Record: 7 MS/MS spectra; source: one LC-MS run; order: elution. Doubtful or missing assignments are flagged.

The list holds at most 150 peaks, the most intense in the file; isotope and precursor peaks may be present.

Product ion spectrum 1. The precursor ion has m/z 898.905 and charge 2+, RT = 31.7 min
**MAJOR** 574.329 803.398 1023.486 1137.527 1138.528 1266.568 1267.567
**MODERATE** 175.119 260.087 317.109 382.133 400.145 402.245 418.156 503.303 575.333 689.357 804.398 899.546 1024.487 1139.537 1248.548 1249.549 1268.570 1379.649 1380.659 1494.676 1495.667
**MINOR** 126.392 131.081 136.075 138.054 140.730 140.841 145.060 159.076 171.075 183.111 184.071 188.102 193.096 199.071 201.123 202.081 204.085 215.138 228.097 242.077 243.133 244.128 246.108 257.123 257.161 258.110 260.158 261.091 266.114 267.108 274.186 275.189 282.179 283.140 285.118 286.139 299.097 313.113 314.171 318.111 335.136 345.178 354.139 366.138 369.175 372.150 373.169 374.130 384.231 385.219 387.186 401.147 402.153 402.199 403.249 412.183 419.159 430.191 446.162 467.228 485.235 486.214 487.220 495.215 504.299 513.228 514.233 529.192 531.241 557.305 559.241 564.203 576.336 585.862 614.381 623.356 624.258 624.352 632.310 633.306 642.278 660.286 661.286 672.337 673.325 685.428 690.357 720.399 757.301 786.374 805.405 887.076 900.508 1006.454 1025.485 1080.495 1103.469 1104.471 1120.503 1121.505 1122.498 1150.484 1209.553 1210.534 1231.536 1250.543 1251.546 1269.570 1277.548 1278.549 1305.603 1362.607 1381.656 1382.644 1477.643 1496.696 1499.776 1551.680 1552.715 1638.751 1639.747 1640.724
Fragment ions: nothing assigned
ID: no confident match

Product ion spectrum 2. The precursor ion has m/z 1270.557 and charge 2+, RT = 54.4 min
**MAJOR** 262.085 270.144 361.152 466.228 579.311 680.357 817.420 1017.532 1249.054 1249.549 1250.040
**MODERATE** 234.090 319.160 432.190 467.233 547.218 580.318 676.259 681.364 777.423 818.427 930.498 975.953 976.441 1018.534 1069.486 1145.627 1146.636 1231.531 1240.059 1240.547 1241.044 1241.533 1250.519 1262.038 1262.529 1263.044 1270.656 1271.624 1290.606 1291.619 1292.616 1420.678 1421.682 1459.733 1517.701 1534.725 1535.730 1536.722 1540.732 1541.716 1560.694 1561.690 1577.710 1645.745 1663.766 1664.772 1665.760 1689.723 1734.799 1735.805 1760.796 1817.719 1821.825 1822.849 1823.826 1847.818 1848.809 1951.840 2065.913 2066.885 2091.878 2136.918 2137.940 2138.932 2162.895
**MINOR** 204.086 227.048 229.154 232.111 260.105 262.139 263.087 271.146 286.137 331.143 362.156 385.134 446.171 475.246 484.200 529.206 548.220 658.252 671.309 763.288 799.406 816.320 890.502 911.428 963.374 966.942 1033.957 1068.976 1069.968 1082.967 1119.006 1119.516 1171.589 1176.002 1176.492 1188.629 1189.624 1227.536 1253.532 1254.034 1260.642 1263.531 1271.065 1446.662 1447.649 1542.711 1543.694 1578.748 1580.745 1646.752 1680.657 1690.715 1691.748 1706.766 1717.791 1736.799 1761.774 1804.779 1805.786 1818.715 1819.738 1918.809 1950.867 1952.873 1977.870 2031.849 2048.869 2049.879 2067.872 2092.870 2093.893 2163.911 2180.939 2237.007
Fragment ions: nothing assigned
ID: none found

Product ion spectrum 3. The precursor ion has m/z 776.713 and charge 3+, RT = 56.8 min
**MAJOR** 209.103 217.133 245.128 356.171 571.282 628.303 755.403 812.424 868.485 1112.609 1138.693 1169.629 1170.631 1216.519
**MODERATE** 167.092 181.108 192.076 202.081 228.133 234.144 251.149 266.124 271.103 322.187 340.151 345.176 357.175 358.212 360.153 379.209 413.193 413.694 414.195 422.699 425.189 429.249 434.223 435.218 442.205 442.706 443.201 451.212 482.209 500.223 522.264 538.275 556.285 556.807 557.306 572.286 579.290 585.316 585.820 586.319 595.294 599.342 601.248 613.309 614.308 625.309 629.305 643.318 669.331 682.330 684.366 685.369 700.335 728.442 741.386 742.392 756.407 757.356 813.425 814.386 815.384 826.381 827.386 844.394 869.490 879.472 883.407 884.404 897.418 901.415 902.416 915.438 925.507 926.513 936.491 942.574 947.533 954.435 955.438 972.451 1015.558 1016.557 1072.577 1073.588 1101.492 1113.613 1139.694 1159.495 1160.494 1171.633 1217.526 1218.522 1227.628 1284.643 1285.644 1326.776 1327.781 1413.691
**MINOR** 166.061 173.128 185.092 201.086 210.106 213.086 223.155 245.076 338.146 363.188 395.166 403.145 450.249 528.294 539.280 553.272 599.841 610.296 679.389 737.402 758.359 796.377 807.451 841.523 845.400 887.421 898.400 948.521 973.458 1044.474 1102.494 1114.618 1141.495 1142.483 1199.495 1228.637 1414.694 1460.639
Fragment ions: y2 +SK = 234.144, y3 +E = 363.188, y4 +A = 434.223, y5 +H = 571.282, y6 +I = 684.366, y7 +A = 755.403, y8 +I = 868.485, y9 +F = 1015.558, y10 +P = 1112.609, y10^2 = 556.807, y11 +D = 1227.628, y12 +E(cam) = 1413.691, b2 +AH = 209.103, b3 +F = 356.171, b4 +S = 443.201, b5 +I = 556.285, b6 +S = 643.318, b7 +N = 757.356, b8 +S = 844.394, b8^2 = 422.699, b9 +A = 915.438, b10 +E(cam) = 1101.492, b11 +D = 1216.519, b13 +PF = 1460.639, y3-H2O = 345.176, y5-H2O = 553.272, b4-H2O = 425.189, b5-H2O = 538.275, b6-H2O = 625.309, b8-H2O = 826.381, b9-H2O = 897.418, b9-NH3 = 898.400, b11-NH3 = 1199.495, a2 = 181.108, a5 = 528.294, internal-DP-CO = 185.092, internal-AE = 201.086, internal-SN = 202.081, internal-DP = 213.086, internal-PF-CO = 217.133, internal-IH-CO = 223.155, internal-PF = 245.128, internal-IH = 251.149, internal-AIH = 322.187, internal-HAE = 338.146, internal-PFI = 358.212, internal-DPF = 360.153, internal-PFIA = 429.249, internal-PFIAIH = 679.389, b2+i = 210.106, b3+i = 357.175, b5-H2O+i = 539.280, y10^2+i = 557.306, y5+i = 572.286, y6+i = 685.369, y7+i = 756.407, b7+i = 758.359, b8-H2O+i = 827.386, b8+i = 845.400, y8+i = 869.490, y9+i = 1016.557, b10+i = 1102.494, y10+i = 1113.613, y10+2i = 1114.618, b11+i = 1217.526, b11+2i = 1218.522, y11+i = 1228.637, y12+i = 1414.694
ID: AHFSISNSAE(cam)DPFIAIHAESK, long shot, 35%; AHFSISNSAEDPFIAIH(cam)AESK, long shot, 25%; AHFSISNSAED(cam)PFIAIHAESK, long shot, 5%
The doubt is over which residue is modified.

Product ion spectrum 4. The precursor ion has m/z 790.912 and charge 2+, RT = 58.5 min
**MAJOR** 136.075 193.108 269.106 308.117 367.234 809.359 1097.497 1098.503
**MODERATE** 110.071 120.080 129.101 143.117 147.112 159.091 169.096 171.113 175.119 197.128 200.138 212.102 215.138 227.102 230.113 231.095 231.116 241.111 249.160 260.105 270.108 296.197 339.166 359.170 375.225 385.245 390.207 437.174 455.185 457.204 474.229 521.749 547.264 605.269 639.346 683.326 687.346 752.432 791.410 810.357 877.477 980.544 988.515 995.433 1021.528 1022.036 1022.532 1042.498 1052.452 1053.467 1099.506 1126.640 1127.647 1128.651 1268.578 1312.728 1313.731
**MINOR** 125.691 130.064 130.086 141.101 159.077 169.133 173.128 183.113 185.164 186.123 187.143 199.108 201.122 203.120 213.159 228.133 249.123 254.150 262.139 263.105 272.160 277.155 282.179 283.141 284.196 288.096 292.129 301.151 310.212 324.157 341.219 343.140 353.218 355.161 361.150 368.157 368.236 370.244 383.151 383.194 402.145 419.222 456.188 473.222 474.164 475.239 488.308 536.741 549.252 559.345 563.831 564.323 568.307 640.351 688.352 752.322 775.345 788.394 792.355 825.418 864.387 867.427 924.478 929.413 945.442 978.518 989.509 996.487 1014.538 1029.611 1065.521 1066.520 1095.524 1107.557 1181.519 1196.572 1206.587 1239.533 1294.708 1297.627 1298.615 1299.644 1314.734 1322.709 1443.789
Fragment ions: y1 +K = 147.112, y2 +D = 262.139, y3 +L = 375.225, y4 +I = 488.308, y5 +A = 559.345, y9 = 1029.611, y10 +P = 1126.640, y10^2 = 563.831, y11 +W = 1312.728, y12 +M = 1443.789, b2 +HM = 269.106, b3 +W = 455.185, b9^2 = 547.264, b10 +I = 1206.587, y1-H2O = 129.101, y1-NH3 = 130.086, y11-H2O = 1294.708, b3-H2O = 437.174, a2 = 241.111, internal-PGD = 270.108, internal-IK(cam)A = 370.244, internal-PGDI = 383.194, internal-WPGD = 456.188, internal-PGDIK(cam) = 568.307, internal-PGDIK(cam)A = 639.346, imm(H) = 110.071, imm(W) = 159.091, internal-PGDIK(cam)A+i = 640.351, y10+i = 1127.647, y10+2i = 1128.651, y11+i = 1313.731, y11+2i = 1314.734
ID: HMWPGDIK(cam)AILDK, likely, 70%

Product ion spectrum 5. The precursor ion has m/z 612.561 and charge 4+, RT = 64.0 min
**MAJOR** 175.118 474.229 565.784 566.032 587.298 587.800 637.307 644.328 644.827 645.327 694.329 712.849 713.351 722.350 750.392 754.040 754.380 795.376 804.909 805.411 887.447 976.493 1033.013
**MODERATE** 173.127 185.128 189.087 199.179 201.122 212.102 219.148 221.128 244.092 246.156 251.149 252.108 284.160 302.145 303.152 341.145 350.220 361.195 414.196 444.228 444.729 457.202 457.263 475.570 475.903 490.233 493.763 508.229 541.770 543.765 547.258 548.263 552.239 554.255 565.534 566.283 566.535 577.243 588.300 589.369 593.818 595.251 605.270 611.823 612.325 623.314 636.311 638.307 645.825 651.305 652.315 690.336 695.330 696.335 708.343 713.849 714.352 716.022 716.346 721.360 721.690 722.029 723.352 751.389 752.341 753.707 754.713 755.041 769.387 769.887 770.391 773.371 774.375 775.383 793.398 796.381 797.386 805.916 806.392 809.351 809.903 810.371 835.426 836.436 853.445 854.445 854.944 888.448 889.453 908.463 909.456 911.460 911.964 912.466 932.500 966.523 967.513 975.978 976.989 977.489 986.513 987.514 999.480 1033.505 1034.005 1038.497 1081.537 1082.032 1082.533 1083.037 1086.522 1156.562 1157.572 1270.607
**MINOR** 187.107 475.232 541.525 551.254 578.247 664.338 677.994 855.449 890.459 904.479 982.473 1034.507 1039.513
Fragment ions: y1 +R = 175.118, y2 +W = 361.195, y3 +E = 490.233, y4 +F = 637.307, y5 +L = 750.392, y6 +H = 887.447, y6^2 = 444.228, y7 +V = 986.513, y7^2 = 493.763, y9^2 +SI = 593.818, b13-H2O^2 = 722.350, y6^2+i = 444.729, y4+i = 638.307, y5+i = 751.389, y6+i = 888.448, y6+2i = 889.453, y6+3i = 890.459, y7+i = 987.514
ID: QYSPNTQQGRTSIVHLFEWR, very likely, 90%
Formula: C109H163N33O32

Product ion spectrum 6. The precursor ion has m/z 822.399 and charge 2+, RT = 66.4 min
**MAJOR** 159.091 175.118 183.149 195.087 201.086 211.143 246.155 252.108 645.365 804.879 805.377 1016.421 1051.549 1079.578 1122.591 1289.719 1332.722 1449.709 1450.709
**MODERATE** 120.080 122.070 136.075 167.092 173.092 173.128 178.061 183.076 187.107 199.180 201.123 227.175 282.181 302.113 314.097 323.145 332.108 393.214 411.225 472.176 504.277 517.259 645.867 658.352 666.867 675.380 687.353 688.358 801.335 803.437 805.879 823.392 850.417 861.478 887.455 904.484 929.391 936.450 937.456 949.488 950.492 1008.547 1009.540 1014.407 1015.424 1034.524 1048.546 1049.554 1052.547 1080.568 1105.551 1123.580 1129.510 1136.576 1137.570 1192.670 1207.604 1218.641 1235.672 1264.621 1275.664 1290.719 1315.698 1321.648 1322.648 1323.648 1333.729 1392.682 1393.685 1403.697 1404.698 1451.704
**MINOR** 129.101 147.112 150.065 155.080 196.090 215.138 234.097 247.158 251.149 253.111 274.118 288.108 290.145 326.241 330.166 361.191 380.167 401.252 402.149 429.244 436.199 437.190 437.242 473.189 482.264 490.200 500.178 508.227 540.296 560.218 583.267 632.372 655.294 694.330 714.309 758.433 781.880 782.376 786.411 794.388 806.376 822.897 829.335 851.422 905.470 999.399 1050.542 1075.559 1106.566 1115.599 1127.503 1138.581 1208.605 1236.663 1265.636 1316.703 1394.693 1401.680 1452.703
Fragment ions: y1 +R = 175.118, y2 +A = 246.155, y5 +FWD = 694.330, y7 +LT(fo) = 936.450, y9 +SI = 1136.576, y10 +A = 1207.604, y11 +G = 1264.621, y12 +G = 1321.648, y13 +A = 1392.682, y14 +G = 1449.709, b2 +GH = 195.087, b3 +G = 252.108, b4 +A = 323.145, b5 +G = 380.167, b6 +G = 437.190, b7 +A = 508.227, b3-H2O = 234.097, a2 = 167.092, imm(F) = 120.080, imm(W) = 159.091, b2+i = 196.090, y2+i = 247.158, b3+i = 253.111, y7+i = 937.456, y9+i = 1137.570, y9+2i = 1138.581, y10+i = 1208.605, y12+i = 1322.648, y12+2i = 1323.648, y13+i = 1393.685, y13+2i = 1394.693, y14+i = 1450.709, y14+2i = 1451.704, y14+3i = 1452.703
ID: GHGAGGASILT(fo)FWDAR, very likely, 85%
Formula: C73H106N22O22

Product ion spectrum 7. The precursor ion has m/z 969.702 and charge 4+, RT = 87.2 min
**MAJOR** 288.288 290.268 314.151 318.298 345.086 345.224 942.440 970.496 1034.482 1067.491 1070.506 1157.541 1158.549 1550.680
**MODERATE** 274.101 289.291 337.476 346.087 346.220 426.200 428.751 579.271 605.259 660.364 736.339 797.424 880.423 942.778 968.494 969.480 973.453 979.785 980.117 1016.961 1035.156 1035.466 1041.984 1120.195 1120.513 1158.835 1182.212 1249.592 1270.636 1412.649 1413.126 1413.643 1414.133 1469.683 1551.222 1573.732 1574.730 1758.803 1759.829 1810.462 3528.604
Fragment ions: y3 +GIR = 345.224, y6 +TVD = 660.364, y7 +H = 797.424, y10 +GSE = 1070.506, y11 +S = 1157.541, y11^2 = 579.271, y12 +I = 1270.636, y15 +SSE = 1573.732, y18 +GGA = 1758.803, y26^2 = 1412.649, y27^3 +I = 979.785, y28^2 +Y = 1550.680, y14-NH3 = 1469.683, b3-H2O = 314.151, internal-DGT = 274.101, y27^3+i = 980.117, y11+i = 1158.549, y15+i = 1574.730
ID: MTVADGTVYIAQQMHFHWGGASSEISGSEHTVDGIR isolated at M+1, likely, 65%; MTVADGTVYIAQ(deam)QMHFHWGGASSEISGSEHTVDGIR, long shot, 5%; MTVADGTVYIAQQ(deam)MHFHWGGASSEISGSEHTVDGIR, long shot, 5%

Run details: Sampled organism(s): Homo sapiens. Salivary proteins methanol/chloroform precipitated, FASP trypsin digestion, C18 desalting; nanoLC C18 (60 min 6-40% acetonitrile gradient) on Q Exactive Orbitrap, top-10 data-dependent acquisition, positive mode. Experimental condition: material: saliva. Enzyme used for proteolysis: trypsin. The measurements used Q Exactive as the mass spectrometer and HCD for fragmentation.